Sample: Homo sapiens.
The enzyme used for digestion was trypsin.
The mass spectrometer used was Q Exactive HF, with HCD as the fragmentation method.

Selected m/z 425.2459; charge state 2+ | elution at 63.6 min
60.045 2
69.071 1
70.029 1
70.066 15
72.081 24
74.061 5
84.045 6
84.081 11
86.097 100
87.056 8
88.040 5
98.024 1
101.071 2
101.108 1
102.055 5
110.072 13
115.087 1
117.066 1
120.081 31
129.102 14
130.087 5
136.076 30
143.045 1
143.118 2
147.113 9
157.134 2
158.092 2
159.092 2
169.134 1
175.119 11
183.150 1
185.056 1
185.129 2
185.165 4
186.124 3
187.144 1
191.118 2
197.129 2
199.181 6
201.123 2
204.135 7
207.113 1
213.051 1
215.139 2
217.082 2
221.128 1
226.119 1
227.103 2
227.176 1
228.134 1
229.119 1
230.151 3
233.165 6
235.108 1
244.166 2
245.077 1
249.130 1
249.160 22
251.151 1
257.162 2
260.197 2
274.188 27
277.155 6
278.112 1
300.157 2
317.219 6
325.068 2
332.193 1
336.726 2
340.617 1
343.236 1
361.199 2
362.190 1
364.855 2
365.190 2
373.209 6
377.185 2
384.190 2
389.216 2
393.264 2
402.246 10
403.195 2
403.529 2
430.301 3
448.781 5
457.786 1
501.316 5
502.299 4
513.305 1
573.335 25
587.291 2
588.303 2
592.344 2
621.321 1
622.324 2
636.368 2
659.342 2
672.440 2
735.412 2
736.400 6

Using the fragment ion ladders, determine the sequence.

Converting the precursor at m/z 425.2459 (2+) to neutral mass gives 848.477 Da.

y-ion series, C-terminus onward, starting at 19.018 (water plus a proton):
y1 175.119: +156.101 = R
y2 274.188: +99.069 = V
y3 389.216: +115.028 = D
y4 502.299: +113.083 = L/I
y5 573.335: +71.036 = A
y6 736.400: +163.065 = Y
Last y ion to whole peptide (MH+): 113.08 = L/I

The matched peptide reads LYALDVR and has a calculated mass of 848.476 Da. Telling L from I takes more than these masses.

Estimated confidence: almost certain
Assigned peaks: {"y1": 175.119, "y2": 274.188, "y3": 389.216, "y4": 502.299, "y5": 573.335, "y6": 736.400, "b2": 277.155, "y1-NH3": 158.092, "y2-NH3": 257.162, "a2": 249.160, "AL-CO internal": 157.134, "AL internal": 185.129, "LD-CO internal": 201.123, "YA-CO internal": 207.113, "LD internal": 229.119, "YA internal": 235.108, "ALD internal": 300.157, "Imm-V": 72.081, "Imm-L/I": 86.097, "Imm-D": 88.040, "Imm-Y": 136.076}